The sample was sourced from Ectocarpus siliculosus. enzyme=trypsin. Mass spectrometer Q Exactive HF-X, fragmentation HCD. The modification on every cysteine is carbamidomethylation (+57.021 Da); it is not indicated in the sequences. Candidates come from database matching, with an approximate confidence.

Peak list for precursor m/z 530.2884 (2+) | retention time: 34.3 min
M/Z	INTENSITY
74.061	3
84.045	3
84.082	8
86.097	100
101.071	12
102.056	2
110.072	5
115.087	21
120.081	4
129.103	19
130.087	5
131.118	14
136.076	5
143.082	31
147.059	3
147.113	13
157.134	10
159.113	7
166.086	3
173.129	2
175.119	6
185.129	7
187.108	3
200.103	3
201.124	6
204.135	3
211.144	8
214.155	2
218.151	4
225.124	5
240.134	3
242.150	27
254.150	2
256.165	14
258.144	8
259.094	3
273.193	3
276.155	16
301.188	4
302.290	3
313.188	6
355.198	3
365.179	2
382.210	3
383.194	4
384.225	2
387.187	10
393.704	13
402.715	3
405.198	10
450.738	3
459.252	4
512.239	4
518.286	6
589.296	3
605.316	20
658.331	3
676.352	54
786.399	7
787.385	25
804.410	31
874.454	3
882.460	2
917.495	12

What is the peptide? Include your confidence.
AALQASIEEK 99%

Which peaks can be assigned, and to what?
84.045: immonium E-H2O, 84.082: immonium K-NH3, 86.097: immonium L/I, 101.071: immonium Q, 102.056: immonium E, 115.087: a2, 129.103: y1-H2O, 130.087: y1-NH3, 143.082: b2, 147.113: y1, 157.134: internal AL-CO, 173.129: internal SI-CO, 185.129: internal AL, 200.103: internal QA, 201.124: internal SI, 214.155: internal LQ-CO, 242.150: internal LQ, 256.165: b3, 258.144: y2-H2O, 259.094: internal EE, 276.155: y2, 313.188: internal ALQ, 384.225: b4, 387.187: y3-H2O, 393.704: y7-H2O(2+), 405.198: y3, 450.738: y8-NH3(2+), 459.252: y8(2+), 518.286: y4, 605.316: y5, 676.352: y6, 786.399: y7-H2O, 787.385: y7-NH3, 804.410: y7, 917.495: y8

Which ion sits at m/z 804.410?
At m/z 804.410: y7, corresponding to the last 7 residues (QASIEEK), charge 1+.

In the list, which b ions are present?
b2, b3 and b4.

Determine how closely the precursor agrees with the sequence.
Calc. m/z 530.2877, error +1.4 ppm.

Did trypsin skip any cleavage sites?
None present.